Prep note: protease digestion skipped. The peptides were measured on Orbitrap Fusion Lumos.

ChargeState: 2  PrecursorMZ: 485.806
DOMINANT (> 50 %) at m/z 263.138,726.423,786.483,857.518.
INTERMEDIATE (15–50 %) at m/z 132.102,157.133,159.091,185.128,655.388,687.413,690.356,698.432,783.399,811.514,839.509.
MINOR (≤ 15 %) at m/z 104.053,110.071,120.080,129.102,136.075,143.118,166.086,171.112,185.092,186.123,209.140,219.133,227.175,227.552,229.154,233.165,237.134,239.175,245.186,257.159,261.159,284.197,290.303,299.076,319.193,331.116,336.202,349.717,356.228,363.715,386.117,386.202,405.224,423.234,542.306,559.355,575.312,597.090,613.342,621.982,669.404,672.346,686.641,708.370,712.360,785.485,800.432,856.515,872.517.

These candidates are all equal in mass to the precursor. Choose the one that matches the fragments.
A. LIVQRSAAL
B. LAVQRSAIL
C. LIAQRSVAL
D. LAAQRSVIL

Answer: B
A count of matched b and y ions gives 4 for A, 12 for B, 5 for C and 8 for D.

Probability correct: 99%
Annotation: {"132.102": "y1", "143.118": "int AV-CO", "157.133": "a2", "171.112": "int AV", "185.128": "b2", "227.175": "y2-H2O", "245.186": "y2", "284.197": "b3", "319.193": "b6-H2O^2+", "363.715": "b7^2+", "559.355": "y5", "655.388": "b6", "669.404": "y6-H2O", "687.413": "y6", "698.432": "a7", "726.423": "b7", "786.483": "y7", "811.514": "a8", "839.509": "b8", "857.518": "y8"}